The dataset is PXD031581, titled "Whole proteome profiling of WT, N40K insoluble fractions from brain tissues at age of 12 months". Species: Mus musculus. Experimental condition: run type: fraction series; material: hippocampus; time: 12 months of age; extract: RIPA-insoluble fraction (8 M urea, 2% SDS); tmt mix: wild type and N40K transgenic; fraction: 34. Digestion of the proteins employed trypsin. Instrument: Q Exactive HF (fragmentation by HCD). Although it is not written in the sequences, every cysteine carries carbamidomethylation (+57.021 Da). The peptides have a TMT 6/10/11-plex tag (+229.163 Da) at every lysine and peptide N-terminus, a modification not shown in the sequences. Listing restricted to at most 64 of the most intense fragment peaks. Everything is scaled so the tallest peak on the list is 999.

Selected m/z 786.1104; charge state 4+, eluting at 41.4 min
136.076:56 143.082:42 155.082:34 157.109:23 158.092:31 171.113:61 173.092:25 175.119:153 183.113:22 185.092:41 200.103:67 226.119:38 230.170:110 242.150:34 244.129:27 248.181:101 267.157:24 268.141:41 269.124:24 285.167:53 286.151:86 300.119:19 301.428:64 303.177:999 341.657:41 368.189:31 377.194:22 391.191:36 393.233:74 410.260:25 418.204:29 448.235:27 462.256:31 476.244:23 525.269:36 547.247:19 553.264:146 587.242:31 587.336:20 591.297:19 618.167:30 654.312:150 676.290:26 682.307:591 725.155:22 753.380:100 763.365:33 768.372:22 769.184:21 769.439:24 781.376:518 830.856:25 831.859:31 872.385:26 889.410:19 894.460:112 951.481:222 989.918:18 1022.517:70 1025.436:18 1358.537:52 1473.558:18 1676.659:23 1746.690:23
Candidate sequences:
1) YCEVLGAAATTDYNNNHEGREEDQR (0.99)
Modified residues: only the fixed ones
Theoretical neutral mass: 3140.4057 Da
Precursor error: +2.2 ppm
Matched intensity: 81%
Cleavages seen: 14 of 24
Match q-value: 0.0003
Measured neutral mass: 3140.412 Da
Fragment annotation:
imm. Y 136.076
int AA 143.082
int AT-H2O 155.082
y1-H2O 157.109
y1-NH3 158.092
int LG 171.113
int AT 173.092
y1 175.119
int GAA 200.103
int AAT-H2O 226.119
tag ion 230.170
int LGA 242.150
int AAT 244.129
y2-H2O 285.167
y2-NH3 286.151
y2 303.177
b1 393.233
y3 418.204
a2 525.269
y4 547.247
b2 553.264
a3 654.312
y5 676.290
b3 682.307
a4 753.380
b4-H2O 763.365
b4 781.376
y13²⁺ 830.856
y7-NH3 872.385
y7 889.410
b5 894.460
b6 951.481
b7 1022.517